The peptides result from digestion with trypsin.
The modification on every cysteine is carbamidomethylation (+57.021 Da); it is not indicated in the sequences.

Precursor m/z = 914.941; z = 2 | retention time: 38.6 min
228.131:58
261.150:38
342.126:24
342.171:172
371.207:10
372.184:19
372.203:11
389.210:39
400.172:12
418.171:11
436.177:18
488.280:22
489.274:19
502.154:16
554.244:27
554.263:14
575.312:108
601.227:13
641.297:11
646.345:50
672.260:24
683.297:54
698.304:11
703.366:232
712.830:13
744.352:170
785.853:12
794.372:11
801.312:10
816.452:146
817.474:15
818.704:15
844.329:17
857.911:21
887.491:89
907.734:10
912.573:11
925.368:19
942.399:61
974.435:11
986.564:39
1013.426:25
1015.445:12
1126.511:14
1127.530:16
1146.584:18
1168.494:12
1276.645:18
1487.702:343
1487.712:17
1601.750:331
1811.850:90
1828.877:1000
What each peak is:
| m/z | ion |
|---|---|
| 261.15 | y3 +GGK |
| 389.21 | y4 +Q |
| 488.28 | y5 +V |
| 575.31 | y6 +S |
| 646.35 | y7 +A |
| 703.37 | y8 +G |
| 816.45 | y9 +L |
| 887.49 | y10 +A |
| 986.56 | y11 +V |
| 1146.58 | y12 +C |
| 1487.71 | y15 +PDE |
| 744.35 | y15++ |
| 1601.75 | y16 +N |
| 857.91 | y17++ +L |
| 228.13 | b2 +NL |
| 342.17 | b3 +N |
| 554.26 | b5 +PD |
| 683.30 | b6 +E |
| 942.40 | b8 +CV |
| 1013.43 | b9 +A |
| 1126.51 | b10 +L |
| 372.18 | y4-NH3 |
| 925.37 | b8-NH3 |
| 1828.88 | prec |
| 342.13 | internal PDE |
| 502.15 | internal PDEC |
| 601.23 | internal PDECV |
| 672.26 | internal PDECVA |
Best hit: NLNPDECVALGASVQGGK
Conf.: 99%
Competing matches: none close
Formula: C75H125N23O28S
Monoisotopic mass: 1827.8785 Da
Backbone bonds with an ion: 14 of 17
Measured neutral mass: 1827.867 Da
Residues the ladder does not order: P4-D5, G16-K18